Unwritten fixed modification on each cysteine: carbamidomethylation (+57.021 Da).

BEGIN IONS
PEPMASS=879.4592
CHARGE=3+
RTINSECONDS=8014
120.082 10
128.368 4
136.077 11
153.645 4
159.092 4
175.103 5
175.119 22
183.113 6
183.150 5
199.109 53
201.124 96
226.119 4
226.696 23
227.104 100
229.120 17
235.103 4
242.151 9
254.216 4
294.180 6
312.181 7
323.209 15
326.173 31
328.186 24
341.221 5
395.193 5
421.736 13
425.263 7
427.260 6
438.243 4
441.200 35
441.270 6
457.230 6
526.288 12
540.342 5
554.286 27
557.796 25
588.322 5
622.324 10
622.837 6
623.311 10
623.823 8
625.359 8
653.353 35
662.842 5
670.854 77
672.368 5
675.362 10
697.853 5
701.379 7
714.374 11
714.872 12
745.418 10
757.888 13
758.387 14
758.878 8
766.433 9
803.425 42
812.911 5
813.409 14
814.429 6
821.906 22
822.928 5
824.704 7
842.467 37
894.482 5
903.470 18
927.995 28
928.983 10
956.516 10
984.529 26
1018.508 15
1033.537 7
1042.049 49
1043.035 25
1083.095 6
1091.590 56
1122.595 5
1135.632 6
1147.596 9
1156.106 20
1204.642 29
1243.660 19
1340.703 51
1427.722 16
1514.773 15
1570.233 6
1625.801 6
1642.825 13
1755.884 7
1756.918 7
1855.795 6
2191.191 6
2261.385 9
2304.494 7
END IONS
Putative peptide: DIPEVDLVIQSSPPKDVESYIHR - 99%
PTMs: none
Molecular formula: C117H186N30O39
Theoretical neutral mass: 2635.3493 Da
Error: +2.4 ppm
Share of listed intensity explained: 76%
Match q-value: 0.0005
Protein match: Nucleolar RNA helicase 2 (DDX21, Q9NR30)
Residues: 502-524
Species: Homo sapiens
Residues whose order the peaks leave open: D1-I2, P14-K15, V17-E18
Peaks accounted for: 227.104 is internal PE, 201.124 is a2, 670.854 is y11(2+), 1091.590 is y19(2+), 199.109 is internal PE-CO, 1340.703 is y11, 1042.049 is y18(2+), 803.425 is y21(3+), 653.353 is internal PEVDLV, 441.200 is internal PEVD, 326.173 is b3, 1204.642 is y21(2+), 927.995 is y16(2+), 554.286 is b5, 984.529 is y17(2+), 328.186 is internal VDL, 821.906 is y14(2+), 175.119 is y1, 1156.106 is y20(2+), 1243.660 is y10, 903.470 is y7, 229.120 is b2, 1427.722 is y12, 323.209 is internal PPK, 1018.508 is y8, 1514.773 is y13, 813.409 is y14-NH3(2+), 758.387 is y13(2+) M+1, 757.888 is y13(2+), 1642.825 is y14, 714.872 is y12(2+) M+1, 526.288 is a5, 136.077 is imm Y, 714.374 is y12(2+), 622.324 is y10(2+), 675.362 is y5, 242.151 is internal IQ, 1147.596 is y20-NH3(2+), 1755.884 is y15, 425.263 is y3, 312.181 is y2, 1033.537 is y18-NH3(2+), 1625.801 is y14-NH3, 457.230 is internal EVDL, 427.260 is internal VDLV, 441.270 is internal DLVI, 588.322 is y4, 1122.595 is b10, 812.911 is y14-H2O(2+), 341.221 is internal VIQ

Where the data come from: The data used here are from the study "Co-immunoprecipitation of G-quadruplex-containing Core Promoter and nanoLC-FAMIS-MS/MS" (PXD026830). Source species: Homo sapiens. The sample was digested using trypsin. Fragmentation by HCD; spectra measured on Orbitrap Exploris 480.